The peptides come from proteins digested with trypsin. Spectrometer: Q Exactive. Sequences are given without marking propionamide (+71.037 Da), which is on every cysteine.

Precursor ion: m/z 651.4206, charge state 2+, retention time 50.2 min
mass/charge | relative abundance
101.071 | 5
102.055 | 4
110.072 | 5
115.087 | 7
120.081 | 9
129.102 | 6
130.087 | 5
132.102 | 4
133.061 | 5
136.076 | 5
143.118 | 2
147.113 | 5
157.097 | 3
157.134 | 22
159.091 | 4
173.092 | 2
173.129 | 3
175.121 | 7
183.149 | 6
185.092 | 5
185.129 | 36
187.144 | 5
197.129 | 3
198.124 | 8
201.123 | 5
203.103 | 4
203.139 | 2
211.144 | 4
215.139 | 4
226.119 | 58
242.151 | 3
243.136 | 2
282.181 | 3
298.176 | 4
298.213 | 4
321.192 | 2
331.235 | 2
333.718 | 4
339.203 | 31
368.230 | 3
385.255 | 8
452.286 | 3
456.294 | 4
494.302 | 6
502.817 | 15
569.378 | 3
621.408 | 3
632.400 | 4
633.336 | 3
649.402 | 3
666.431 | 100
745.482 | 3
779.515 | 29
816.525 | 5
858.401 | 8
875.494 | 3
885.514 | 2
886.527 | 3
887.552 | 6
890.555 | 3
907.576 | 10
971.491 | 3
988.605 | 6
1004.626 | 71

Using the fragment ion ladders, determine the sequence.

The precursor sits at m/z 651.4206 with charge 2+, so the neutral mass is 1300.827 Da.

y ions: C-terminus first, starting mass water plus a proton (19.018):
y1 175.121: +156.103 = R
y3 385.255: +210.134 = a gap consistent with L/I + P
y4 456.294: +71.039 = A
y5 569.378: +113.084 = L/I
y6 666.431: +97.053 = P
y7 779.515: +113.084 = L/I
y8 907.576: +128.061 = Q
y9 1004.626: +97.050 = P
Step from the last y ion to MH+: 297.21 = an unassigned stretch

b ladder as read from the N-terminus, with a proton (1.007) as the base:
b2 185.129: +184.122 = a gap consistent with A + L/I
b3 298.213: +113.084 = L/I

Reading, N- to C-terminus: <184.122>LPQLPLA<210.134>R (unresolved stretches are given as masses). L = Leu or Ile.

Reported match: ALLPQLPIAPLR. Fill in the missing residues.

184.122: AL, 184.121 by calculation
210.134: PL, 210.137 by calculation
Total: 1300.823 Da calculated, 1300.827 Da from the precursor.

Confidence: 0.99
Peaks accounted for: [(666.431, "y6"), (1004.626, "y9"), (226.119, "int PQ"), (185.129, "b2"), (339.203, "int LPQ"), (779.515, "y7"), (157.134, "a2"), (502.817, "y9^2+"), (907.576, "y8"), (385.255, "y3"), (198.124, "int PQ-CO"), (175.121, "y1"), (494.302, "y9-NH3^2+"), (183.149, "int LP-CO"), (101.071, "imm. Q"), (211.144, "int LP"), (333.718, "y6^2+"), (298.213, "b3"), (456.294, "y4"), (890.555, "y8-NH3"), (242.151, "int QL"), (368.230, "y3-NH3"), (569.378, "y5"), (649.402, "y6-NH3"), (452.286, "int LLPQ"), (282.181, "int PIA")]
Probably mixed in: TTLTAAITTVLAK (2+, m/z 652.40): y1 147.113, b2 203.103, y3 331.235, y6 632.400, y7 745.482, y8 816.525, y9 887.552, y10 988.605